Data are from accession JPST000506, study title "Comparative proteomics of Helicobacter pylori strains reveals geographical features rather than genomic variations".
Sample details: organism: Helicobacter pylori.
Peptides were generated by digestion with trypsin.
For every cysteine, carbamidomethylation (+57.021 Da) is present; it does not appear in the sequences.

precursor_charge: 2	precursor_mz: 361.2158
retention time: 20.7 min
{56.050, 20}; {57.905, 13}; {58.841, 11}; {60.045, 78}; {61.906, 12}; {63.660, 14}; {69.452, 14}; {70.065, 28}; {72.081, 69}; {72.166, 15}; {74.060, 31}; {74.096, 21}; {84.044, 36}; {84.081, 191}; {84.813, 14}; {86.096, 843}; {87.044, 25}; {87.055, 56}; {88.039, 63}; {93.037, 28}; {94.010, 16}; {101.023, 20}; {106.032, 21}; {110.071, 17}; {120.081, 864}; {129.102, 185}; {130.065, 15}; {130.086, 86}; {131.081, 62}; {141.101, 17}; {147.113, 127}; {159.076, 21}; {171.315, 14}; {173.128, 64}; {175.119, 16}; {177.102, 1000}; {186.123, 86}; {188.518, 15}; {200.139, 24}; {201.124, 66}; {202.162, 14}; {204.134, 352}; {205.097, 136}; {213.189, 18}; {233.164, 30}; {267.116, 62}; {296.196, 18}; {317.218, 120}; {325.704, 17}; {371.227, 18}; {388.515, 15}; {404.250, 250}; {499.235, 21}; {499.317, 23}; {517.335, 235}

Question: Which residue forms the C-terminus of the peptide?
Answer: Lysine (K).

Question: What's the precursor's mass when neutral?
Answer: 720.417 Da, the result of (m/z minus 1.00728) times 2.

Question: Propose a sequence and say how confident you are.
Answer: GFLSIGK
Match probability: 0.99

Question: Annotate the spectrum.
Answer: {"a(2)+": 177.102, "immonium F": 120.081, "immonium L/I": 86.096, "y(2)+": 204.134, "y(4)+": 404.250, "y(5)+": 517.335, "immonium K-NH3": 84.081, "y(1)-H2O+": 129.102, "b(2)+": 205.097, "y(1)+": 147.113, "y(3)+": 317.218, "y(1)-NH3+": 130.086, "y(2)-H2O+": 186.123, "immonium S": 60.045, "LS internal": 201.124, "LS-CO internal": 173.128, "LSIG internal": 371.227}

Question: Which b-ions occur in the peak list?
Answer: b2.